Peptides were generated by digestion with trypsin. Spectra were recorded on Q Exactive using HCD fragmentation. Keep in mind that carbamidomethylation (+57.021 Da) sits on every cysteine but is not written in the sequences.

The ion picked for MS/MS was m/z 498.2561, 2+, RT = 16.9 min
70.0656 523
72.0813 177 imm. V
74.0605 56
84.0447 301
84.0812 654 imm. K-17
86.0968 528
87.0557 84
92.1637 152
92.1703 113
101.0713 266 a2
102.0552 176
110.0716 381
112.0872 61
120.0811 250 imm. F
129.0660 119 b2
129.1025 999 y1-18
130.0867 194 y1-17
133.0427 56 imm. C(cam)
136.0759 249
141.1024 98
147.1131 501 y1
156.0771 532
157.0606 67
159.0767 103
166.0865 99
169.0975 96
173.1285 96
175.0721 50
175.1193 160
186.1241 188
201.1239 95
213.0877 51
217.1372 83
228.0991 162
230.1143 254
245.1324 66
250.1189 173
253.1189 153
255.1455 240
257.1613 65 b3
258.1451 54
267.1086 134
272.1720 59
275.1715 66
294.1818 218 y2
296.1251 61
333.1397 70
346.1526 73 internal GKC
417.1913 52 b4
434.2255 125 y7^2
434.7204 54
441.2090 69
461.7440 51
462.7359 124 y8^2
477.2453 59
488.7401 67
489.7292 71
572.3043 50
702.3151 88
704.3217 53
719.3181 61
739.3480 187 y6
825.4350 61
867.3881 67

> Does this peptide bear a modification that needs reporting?
None to report.

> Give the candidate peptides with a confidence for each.
AGKCDAVFK [very strong, 99%]